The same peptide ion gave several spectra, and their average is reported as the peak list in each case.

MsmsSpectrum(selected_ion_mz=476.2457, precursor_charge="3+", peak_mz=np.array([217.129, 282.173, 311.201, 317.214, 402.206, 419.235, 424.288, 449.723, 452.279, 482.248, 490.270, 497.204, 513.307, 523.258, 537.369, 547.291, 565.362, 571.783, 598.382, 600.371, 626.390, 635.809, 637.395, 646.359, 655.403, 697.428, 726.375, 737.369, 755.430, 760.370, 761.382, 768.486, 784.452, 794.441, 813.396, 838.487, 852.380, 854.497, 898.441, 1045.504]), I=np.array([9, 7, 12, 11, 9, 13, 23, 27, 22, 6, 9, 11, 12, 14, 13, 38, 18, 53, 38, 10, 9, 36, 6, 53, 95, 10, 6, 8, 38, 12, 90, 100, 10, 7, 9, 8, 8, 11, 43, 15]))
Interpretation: GVGAPFHDVGAPFR
Match probability: 99%
Modifications: none | Calculated mass: 1425.7153 Da | Matched intensity: 44% | Backbone bonds with an ion: 9 of 13
Peak labels: y3 at 419.235, y4 at 490.270, y5 at 547.291, y6 at 646.359, y7 at 761.382, y8 at 898.441, y8++ at 449.723, y9 at 1045.504, y9++ at 523.258, y10++ at 571.783, y12++ at 635.809, y3-NH3 at 402.206, PFHD internal at 497.204

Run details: The sample analysed here came from Zea mays. Acquired with CID fragmentation.